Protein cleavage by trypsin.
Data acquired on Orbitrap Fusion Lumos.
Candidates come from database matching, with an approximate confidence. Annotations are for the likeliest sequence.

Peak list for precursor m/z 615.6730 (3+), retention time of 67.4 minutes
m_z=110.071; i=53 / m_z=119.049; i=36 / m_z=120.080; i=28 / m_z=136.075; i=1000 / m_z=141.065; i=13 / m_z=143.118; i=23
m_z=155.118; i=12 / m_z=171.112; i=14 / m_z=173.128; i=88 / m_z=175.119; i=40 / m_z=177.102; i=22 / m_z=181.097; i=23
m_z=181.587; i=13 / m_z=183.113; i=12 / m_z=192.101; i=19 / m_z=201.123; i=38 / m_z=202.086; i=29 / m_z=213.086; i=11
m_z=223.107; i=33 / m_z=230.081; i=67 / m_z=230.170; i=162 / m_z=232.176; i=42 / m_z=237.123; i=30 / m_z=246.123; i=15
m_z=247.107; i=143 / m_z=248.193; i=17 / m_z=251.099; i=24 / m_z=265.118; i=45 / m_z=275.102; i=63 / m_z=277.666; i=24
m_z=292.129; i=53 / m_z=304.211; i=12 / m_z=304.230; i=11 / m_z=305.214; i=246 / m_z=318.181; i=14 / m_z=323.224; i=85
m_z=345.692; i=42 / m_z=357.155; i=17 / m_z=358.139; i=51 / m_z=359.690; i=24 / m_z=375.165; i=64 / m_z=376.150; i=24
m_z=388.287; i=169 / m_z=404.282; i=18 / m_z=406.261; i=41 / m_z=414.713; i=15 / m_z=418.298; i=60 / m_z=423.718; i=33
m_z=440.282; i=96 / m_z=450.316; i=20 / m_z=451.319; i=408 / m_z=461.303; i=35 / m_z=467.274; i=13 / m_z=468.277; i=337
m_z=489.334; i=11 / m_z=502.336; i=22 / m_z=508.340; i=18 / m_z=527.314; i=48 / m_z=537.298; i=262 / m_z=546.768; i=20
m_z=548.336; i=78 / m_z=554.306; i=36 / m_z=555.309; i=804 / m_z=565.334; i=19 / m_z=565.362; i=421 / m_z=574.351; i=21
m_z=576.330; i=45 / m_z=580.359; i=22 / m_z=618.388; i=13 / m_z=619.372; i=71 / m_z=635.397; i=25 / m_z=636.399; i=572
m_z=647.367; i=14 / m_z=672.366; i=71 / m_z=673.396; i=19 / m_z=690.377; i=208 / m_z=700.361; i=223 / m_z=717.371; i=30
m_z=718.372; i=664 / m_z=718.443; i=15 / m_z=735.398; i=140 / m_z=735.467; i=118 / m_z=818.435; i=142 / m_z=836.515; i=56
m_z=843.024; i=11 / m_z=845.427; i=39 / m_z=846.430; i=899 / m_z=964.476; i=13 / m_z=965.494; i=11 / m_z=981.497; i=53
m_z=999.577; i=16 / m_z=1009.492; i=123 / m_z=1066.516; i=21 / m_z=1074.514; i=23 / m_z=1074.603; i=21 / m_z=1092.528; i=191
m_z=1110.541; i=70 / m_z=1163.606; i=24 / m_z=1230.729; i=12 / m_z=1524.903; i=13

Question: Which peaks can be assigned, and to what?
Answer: 451.319 y(1)+, 565.362 y(2)+, 636.399 y(3)+, 735.467 y(4)+, 836.515 y(5)+, 999.577 y(6)+, 468.277 b(1)+, 555.309 b(2)+, 718.372 b(3)+, 846.430 b(4)+, 1009.492 b(5)+, 1110.541 b(6)+, 548.336 y(2)-NH3+, 618.388 y(3)-H2O+, 619.372 y(3)-NH3+, 718.443 y(4)-NH3+, 537.298 b(2)-H2O+, 700.361 b(3)-H2O+, 1092.528 b(6)-H2O+, 440.282 a(1)+, 527.314 a(2)+, 690.377 a(3)+, 818.435 a(4)+, 981.497 a(5)+, 143.118 VA-CO internal, 171.112 VA internal, 173.128 TV-CO internal, 183.113 TV-H2O internal, 201.123 TV internal, 237.123 YT-CO internal, 247.107 YT-H2O internal, 265.118 YT internal, 292.129 YQ internal, 136.075 imm(Y), 305.214 tag ion

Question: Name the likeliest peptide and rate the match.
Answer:
#1 (tmtpro)-YSYQYTVANK(tmtpro) | near certain

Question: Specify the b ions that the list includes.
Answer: b1, b2, b3, b4, b5 and b6.

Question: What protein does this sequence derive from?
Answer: Endoplasmic reticulum-Golgi intermediate compartment protein 1 (Ergic1, Q9DC16), residues 205 to 214.